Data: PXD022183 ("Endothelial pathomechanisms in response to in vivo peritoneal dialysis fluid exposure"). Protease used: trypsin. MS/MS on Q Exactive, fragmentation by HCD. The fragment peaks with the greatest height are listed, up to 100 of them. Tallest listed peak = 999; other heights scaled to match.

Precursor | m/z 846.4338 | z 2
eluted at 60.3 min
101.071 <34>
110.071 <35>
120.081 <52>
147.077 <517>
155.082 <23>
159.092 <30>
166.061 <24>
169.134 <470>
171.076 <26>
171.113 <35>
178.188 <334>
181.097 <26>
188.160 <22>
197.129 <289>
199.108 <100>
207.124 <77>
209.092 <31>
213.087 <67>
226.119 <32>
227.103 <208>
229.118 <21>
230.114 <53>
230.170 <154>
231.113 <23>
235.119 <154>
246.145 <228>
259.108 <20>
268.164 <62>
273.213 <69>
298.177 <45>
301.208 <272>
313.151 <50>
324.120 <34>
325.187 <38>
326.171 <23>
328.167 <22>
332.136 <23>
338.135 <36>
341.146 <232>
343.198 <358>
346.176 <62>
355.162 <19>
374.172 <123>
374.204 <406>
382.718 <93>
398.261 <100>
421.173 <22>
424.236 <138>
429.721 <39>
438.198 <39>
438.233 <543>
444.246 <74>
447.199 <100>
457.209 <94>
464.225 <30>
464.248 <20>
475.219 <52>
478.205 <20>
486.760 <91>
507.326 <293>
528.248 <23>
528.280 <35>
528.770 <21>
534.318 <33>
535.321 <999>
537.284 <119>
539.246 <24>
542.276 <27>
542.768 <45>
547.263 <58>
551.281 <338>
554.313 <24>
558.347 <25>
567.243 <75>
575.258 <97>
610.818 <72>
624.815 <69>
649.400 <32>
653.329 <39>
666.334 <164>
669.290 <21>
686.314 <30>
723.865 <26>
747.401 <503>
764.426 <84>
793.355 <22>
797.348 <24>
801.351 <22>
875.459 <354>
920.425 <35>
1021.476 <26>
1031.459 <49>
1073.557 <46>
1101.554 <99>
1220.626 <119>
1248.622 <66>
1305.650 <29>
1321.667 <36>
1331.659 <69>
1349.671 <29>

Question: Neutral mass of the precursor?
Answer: 1690.853 Da, which is the difference m/z − 1.00728 multiplied by 2.

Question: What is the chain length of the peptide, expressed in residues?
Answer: Residue count: 13.

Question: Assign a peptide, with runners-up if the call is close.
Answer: {"[TMT6plex]-APHPDQPEFTPVQ": 0.99}

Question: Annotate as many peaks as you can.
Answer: 101.071 immonium Q, 110.071 immonium H, 120.081 immonium F, 147.077 y1+, 169.134 internal-PV-CO, 171.113 internal-TP-CO, 181.097 internal-TP-H2O, 197.129 internal-PV, 199.108 internal-TP, 207.124 internal-PH-CO, 209.092 internal-PE-H2O, 213.087 internal-PD, 226.119 internal-QP, 227.103 internal-PE, 229.118 y2-NH3+, 230.170 tag ion, 235.119 internal-PH, 246.145 y2+, 273.213 a1+, 298.177 internal-TPV, 301.208 b1+, 325.187 y3-H2O+, 326.171 y3-NH3+, 328.167 internal-FTP-H2O, 341.146 internal-PDQ, 343.198 y3+, 346.176 internal-FTP, 355.162 internal-QPE, 374.172 internal-PEF, 398.261 b2+, 429.721 b6-NH3++, 438.198 internal-PDQP, 438.233 b6++, 444.246 y4+, 447.199 internal-PHPD, 475.219 internal-PEFT, 478.205 internal-HPDQ, 486.760 b7++, 507.326 a3+, 535.321 b3+, 542.276 b8-H2O++, 542.768 b8-NH3++, 551.281 b8++, 567.243 internal-PDQPE, 575.258 internal-PHPDQ, 624.815 b9++, 666.334 b10-H2O++, 723.865 b11++, 747.401 b5+, 875.459 b6+, 1073.557 a8+, 1101.554 b8+, 1220.626 a9+, 1248.622 b9+, 1331.659 b10-H2O+, 1349.671 b10+

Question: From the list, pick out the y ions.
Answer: y1, y2, y3 and y4.